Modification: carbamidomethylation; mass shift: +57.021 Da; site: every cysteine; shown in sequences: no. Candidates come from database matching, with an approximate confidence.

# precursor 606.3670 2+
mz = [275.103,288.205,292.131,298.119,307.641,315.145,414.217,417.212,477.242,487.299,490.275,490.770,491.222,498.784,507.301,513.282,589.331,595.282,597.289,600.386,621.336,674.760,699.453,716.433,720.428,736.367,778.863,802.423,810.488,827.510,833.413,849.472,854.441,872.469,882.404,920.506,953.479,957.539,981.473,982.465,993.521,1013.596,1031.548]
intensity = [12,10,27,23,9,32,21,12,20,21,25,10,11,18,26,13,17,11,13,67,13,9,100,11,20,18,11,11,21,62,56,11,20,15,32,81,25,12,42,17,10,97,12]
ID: VVWQVLQALR
Reliability: 0.99
Modified residues: none; Molecular formula: C57H94N16O13; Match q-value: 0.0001; Source protein: Restriction/modification enzyme (MXAN_1808, Q1DBB9); Protein positions: 632-641; Measured neutral mass: 1210.719 Da; Order not shown by the fragments: Q7-A8, L9-R10
Assigned peaks:
m/z 699.453: y6+
m/z 1013.596: y8+
m/z 600.386: y5+
m/z 827.510: y7+
m/z 507.301: y8++
m/z 414.217: internal VWQ
m/z 810.488: y7-NH3+
m/z 487.299: y4+
m/z 498.784: y8-NH3++
m/z 513.282: b4+
m/z 288.205: y2+

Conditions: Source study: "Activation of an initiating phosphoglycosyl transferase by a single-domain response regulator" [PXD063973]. The specimen is from Myxococcus xanthus DK 1622. Sample conditions: strain: DK1622 background; material: cells. Proteolytic enzyme: trypsin. The mass spectrometer used was Orbitrap Exploris 480, with HCD as the fragmentation method.